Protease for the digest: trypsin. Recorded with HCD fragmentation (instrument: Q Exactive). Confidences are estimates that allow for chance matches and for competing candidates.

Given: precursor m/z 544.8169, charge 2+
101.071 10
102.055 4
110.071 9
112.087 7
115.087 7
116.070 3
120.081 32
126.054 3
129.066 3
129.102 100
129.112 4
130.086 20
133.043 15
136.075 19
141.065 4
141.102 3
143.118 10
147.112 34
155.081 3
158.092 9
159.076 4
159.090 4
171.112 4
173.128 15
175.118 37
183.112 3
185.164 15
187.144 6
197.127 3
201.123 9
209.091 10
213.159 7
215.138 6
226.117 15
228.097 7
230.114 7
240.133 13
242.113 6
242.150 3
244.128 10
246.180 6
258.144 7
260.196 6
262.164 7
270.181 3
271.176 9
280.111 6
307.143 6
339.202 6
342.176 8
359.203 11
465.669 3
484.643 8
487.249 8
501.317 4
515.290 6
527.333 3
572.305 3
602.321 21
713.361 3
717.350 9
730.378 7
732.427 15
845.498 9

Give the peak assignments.
y1 +K at 147.112, y2 +V at 246.180, y7 at 732.427, y8 +L at 845.498, b2 +DK at 244.128, b6 at 602.321, b7 +Q at 730.378, y1-H2O at 129.102, y1-NH3 at 130.086, b2-H2O at 226.117, b3-H2O at 339.202, int(LGS-H2O) at 240.133, int(LGS) at 258.144, immonium Q at 101.071

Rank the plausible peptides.
DKLGSTQIVK - 99%

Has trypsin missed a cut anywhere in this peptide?
Cleavage did not occur after K2; the total is 1.

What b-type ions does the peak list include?
b2, b6 and b7.

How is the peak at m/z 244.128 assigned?
m/z 244.128: b2, the first 2 residues (DK), charge 1+.

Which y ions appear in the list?
y1, y2, y7 and y8.